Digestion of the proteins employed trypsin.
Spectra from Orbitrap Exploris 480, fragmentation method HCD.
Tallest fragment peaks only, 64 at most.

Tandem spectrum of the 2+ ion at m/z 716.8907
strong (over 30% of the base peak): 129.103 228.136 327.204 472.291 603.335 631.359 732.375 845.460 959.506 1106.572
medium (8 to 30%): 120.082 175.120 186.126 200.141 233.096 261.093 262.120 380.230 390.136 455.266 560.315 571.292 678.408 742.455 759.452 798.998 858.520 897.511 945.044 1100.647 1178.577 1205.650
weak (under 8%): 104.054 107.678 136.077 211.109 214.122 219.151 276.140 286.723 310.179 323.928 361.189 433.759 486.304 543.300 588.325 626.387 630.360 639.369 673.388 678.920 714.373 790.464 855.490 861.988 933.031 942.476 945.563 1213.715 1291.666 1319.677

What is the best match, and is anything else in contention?
INVFNIEMPSLR (almost certain, 99%)

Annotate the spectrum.
M immonium	104.054
F immonium	120.082
y1	175.120
a2	200.141
b2-NH3	211.109
b2	228.136
int(FN)	262.120
b3-NH3	310.179
b3	327.204
int(NVF)	361.189
y4-NH3	455.266
y4	472.291
b5-NH3	571.292
y5	603.335
y6	732.375
y7	845.460
y8-NH3	942.476
y8	959.506
y9	1106.572
y10	1205.650
y11	1319.677
Likely interfering peptide: MEEYLKAALEIVKAQASVR/3 at m/z 717.07, with b2 261.093, b3 390.136, y5 560.315, y6 631.359, y7 759.452, y8 858.520, y10 1100.647, b10 1178.577, b11 1291.666